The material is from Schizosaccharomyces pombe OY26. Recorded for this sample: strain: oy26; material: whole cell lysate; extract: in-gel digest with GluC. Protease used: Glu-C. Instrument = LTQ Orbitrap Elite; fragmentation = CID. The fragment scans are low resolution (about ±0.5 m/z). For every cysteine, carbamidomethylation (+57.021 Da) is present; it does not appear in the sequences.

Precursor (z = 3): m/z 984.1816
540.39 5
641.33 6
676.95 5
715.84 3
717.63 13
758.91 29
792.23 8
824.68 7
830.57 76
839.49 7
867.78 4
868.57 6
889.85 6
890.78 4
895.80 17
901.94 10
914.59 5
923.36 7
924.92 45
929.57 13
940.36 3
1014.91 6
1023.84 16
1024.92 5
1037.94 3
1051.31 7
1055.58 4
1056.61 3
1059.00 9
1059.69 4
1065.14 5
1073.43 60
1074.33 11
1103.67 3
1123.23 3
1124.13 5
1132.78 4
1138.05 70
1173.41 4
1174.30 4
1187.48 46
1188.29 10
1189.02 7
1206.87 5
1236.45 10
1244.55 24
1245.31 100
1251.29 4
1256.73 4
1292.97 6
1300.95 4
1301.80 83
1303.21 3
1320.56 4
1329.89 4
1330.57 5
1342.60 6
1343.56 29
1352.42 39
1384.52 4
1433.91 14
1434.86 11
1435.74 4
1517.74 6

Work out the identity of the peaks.
540.39 (b5) | 717.63 (b12²⁺) | 758.91 (b20³⁺) | 914.59 (b8) | 924.92 (b16²⁺) | 1023.84 (b18²⁺) | 1073.43 (b19²⁺) | 1103.67 (y10) | 1132.78 (y20²⁺) | 1138.05 (b20²⁺) | 1187.48 (b21²⁺) | 1236.45 (b22-NH3²⁺) | 1244.55 (b22²⁺) | 1433.91 (b12) | 1434.86 (b12 isotope) | 1517.74 (y14)

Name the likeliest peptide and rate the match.
AIQKVFARQIYDSRGNPTVEVDLTTE 99%

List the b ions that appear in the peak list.
b5, b8, b12, b16, b18, b19, b20, b21 and b22.

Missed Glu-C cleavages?
Number missed: 1, directly after E20.